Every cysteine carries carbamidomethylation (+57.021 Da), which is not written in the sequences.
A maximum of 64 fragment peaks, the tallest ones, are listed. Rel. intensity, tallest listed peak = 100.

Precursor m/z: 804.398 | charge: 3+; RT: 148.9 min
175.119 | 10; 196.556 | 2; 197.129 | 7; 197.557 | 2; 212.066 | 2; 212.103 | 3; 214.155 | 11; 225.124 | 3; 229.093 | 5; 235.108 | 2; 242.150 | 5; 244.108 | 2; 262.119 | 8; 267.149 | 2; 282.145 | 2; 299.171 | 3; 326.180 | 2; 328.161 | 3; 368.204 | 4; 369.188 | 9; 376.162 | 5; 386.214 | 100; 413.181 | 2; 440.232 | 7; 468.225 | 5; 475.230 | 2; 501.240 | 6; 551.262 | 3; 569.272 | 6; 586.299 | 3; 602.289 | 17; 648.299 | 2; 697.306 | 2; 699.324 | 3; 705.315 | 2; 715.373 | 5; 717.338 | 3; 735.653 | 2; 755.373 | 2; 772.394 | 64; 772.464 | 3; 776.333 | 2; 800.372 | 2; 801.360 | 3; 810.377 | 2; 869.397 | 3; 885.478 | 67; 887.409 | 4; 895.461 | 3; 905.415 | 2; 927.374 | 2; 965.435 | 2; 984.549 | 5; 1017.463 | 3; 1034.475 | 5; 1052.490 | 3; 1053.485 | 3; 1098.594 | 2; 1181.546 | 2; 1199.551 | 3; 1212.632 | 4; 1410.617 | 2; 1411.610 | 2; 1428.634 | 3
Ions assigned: 175.119 y1; 212.103 internal PN; 214.155 a2; 225.124 b2-NH3; 229.093 internal NN; 235.108 internal SF; 242.150 b2; 244.108 internal GW; 262.119 internal FN; 282.145 b3-NH3; 299.171 b3; 328.161 internal NNV; 368.204 y3-H2O; 369.188 y3-NH3; 376.162 internal FNN; 386.214 y3; 468.225 b4-NH3; 475.230 internal FNNV; 501.240 y4; 569.272 b5-NH3; 586.299 b5; 602.289 y5; 699.324 b6-H2O; 715.373 y6; 717.338 b6; 755.373 y7-NH3; 772.394 y7; 800.372 b7-H2O; 801.360 b7-NH3; 885.478 y8; 887.409 b8-H2O; 905.415 b8; 984.549 y9; 1034.475 b9-H2O; 1052.490 b9; 1053.485 b9 isotope; 1098.594 y10; 1181.546 b10-H2O; 1199.551 b10; 1212.632 y11; 1410.617 b12-NH3; 1411.610 b12-NH3 isotope
Suggested sequence: QLGWTMTSFFNNVIGITDPNR (prob. 0.99)
PTMs: none | Formula: C108H163N29O32S | Monoisotopic mass: 2410.1740 Da | Explained intensity: 87% | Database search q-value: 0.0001 | Protein: Ependymin-2-like (LOC115590600, A0A671U283) | Organism: Sparus aurata | Observed mass: 2410.172 Da

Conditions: The sample is from Sparus aurata. Sample details: material: liver; trial: net handling; time: 45 days. Proteins were cut into peptides with trypsin. Mass spectrometer: Q Exactive.